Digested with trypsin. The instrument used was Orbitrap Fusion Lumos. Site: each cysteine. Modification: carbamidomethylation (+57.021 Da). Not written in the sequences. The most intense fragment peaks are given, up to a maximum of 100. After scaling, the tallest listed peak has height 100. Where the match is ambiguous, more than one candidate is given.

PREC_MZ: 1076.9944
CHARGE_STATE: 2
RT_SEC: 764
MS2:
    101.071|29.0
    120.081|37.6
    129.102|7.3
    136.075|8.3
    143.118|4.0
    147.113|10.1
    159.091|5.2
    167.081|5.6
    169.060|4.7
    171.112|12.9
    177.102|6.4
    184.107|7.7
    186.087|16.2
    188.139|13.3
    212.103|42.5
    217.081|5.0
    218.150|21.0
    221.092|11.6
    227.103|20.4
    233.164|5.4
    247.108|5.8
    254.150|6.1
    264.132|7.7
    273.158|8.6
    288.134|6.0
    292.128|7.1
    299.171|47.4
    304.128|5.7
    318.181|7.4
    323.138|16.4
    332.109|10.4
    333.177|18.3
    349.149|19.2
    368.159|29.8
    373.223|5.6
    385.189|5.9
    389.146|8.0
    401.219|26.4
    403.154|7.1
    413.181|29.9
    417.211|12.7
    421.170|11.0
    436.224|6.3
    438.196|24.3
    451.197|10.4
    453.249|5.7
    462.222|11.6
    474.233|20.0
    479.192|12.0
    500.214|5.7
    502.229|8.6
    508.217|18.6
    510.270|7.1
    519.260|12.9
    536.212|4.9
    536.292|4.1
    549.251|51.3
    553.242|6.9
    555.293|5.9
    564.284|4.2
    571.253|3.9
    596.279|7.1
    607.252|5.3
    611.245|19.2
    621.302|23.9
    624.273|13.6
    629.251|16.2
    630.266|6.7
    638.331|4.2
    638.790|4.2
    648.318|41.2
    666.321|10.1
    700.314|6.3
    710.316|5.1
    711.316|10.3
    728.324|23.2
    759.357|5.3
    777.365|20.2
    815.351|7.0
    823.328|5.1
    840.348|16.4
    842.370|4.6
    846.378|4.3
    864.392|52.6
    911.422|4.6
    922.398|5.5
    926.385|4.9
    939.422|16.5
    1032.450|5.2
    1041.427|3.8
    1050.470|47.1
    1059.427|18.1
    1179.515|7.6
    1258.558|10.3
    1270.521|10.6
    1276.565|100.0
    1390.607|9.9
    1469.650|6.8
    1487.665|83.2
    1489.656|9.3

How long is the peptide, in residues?
Length: 19 residues.

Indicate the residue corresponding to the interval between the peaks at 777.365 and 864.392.
Peak-to-peak difference 87.027; matches serine (S), residue mass 87.032.

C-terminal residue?
That is lysine (K).

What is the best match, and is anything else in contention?
LGQYGFPNPEWSEVSEDAK, firm

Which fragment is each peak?
mz,ion
101.07,immonium Q
120.08,immonium F
129.10,y1-H2O
136.08,immonium Y
143.12,a2
147.11,y1
159.09,immonium W
171.11,b2
184.11,int(PN-CO)
186.09,int(GQ)
212.10,int(PN)
217.08,int(SE)
218.15,y2
221.09,int(YG)
227.10,int(PE)
264.13,int(QY-CO)
292.13,int(QY)
299.17,b3
332.11,int(SED)
333.18,y3
349.15,int(GQY)
368.16,int(YGF)
413.18,int(PEW)
438.20,int(PNPE)
462.22,y4
500.21,int(PEWS)
502.23,b5-NH3
519.26,b5
549.25,y5
624.27,int(PNPEW)
629.25,int(PEWSE)
630.27,y11-NH3++
638.33,a6
638.79,y11++
648.32,y6
666.32,b6
728.32,int(PEWSEV)
759.36,y7-H2O
777.37,y7
846.38,y15++
864.39,y8
1032.45,y9-H2O
1050.47,y9
1179.52,y10
1258.56,y11-H2O
1276.57,y11
1390.61,y12
1469.65,y13-H2O
1487.67,y13